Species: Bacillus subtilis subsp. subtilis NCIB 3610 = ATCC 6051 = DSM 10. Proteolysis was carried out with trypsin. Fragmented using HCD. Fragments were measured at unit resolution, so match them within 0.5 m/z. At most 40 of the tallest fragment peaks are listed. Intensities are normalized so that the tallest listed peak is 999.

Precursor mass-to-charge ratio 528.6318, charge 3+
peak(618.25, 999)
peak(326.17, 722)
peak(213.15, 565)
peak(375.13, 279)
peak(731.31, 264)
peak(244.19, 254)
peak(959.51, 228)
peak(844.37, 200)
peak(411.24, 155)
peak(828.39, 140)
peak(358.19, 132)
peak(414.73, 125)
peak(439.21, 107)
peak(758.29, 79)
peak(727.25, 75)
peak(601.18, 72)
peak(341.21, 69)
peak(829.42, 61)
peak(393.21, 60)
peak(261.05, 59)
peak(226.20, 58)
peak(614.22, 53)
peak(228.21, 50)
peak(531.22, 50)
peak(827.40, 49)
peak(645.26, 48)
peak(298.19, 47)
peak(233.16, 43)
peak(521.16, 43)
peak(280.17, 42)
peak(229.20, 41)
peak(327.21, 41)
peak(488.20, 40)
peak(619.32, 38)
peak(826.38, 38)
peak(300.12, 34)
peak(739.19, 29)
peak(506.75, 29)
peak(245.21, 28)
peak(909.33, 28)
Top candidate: KQEVELVLNWTPK
ID confidence: 0.90
Modified residues: none; Formula: C73H118N18O21; Mass error: +1.1 ppm; Intensity explained: 13%; Protein match: Uncharacterized protein YabS (yabS, P37561); Position in protein: 181-193; Organism: Bacillus subtilis; Neutral mass: 1582.874 Da
Labelled peaks: 244.19 -> y2, 358.19 -> a3, 531.22 -> y4, 614.22 -> b5, 645.26 -> y5, 727.25 -> b6, 758.29 -> y6, 826.38 -> b7